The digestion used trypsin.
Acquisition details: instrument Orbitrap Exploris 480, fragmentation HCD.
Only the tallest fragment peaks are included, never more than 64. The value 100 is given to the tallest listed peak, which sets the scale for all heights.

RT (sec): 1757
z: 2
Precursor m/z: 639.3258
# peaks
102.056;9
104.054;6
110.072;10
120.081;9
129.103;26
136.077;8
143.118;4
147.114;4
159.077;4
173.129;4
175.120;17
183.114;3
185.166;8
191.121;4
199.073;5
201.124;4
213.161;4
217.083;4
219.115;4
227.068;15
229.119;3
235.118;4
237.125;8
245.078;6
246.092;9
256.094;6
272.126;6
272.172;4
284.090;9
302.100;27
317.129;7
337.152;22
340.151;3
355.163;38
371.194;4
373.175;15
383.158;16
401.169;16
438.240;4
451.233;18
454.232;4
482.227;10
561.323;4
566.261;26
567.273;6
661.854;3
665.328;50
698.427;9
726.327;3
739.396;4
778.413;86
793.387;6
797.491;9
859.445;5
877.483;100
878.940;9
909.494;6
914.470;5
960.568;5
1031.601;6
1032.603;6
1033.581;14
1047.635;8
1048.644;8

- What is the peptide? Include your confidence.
  EDGVVLVDFER
Conf.: firm

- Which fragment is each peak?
  y1 at 175.120; y3 at 451.233; y4 at 566.261; y5 at 665.328; y6 at 778.413; y7 at 877.483; y9 at 1033.581; b2 at 245.078; b3 at 302.100; b4 at 401.169; b2-H2O at 227.068; b3-H2O at 284.090; b4-H2O at 383.158; b5-H2O at 482.227; a1 at 102.056; a2 at 217.083; a4 at 373.175; int. VL-CO at 185.166; int. VL at 213.161; int. DGV at 272.126; int. DGVV at 371.194; Imm-F at 120.081
Probable co-eluting peptide: MNAYVDVVIPR, charge 2, m/z 638.84; its peaks: b2 at 246.092; y2 at 272.172; b3 at 317.129; y6 at 698.427; y7 at 797.491; y9 at 1031.601